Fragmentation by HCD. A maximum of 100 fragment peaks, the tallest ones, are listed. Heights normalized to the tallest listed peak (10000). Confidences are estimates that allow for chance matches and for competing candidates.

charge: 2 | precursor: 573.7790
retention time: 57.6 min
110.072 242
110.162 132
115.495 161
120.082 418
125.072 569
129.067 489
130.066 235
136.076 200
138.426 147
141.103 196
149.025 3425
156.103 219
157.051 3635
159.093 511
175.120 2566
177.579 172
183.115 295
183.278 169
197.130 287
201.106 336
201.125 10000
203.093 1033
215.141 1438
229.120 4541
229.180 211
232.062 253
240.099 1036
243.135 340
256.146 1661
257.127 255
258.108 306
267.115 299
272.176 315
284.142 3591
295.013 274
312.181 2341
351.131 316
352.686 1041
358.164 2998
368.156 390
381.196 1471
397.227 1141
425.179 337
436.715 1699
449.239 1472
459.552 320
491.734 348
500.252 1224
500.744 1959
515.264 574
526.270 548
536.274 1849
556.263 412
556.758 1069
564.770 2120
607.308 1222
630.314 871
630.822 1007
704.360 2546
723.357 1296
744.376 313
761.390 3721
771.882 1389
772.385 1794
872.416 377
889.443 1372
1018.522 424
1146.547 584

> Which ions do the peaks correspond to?
y1 +R = 175.120, y2 +H = 312.181, y3 +H = 449.239, y4 +S = 536.274, y5 +A = 607.308, y6 +P = 704.360, y6^2 = 352.686, y7 +G = 761.390, y7^2 = 381.196, y8 +Q = 889.443, b2 +EQ = 258.108, y8-NH3 = 872.416, y8-NH3^2 = 436.715, y9-H2O^2 = 500.252, y9-NH3^2 = 500.744, b2-H2O = 240.099, b3-H2O = 368.156, b4-H2O = 425.179, precursor-H2O^2 = 564.770, precursor = 1146.547, imm(H) = 110.072

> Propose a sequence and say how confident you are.
* EQQGPASHHR (0.99)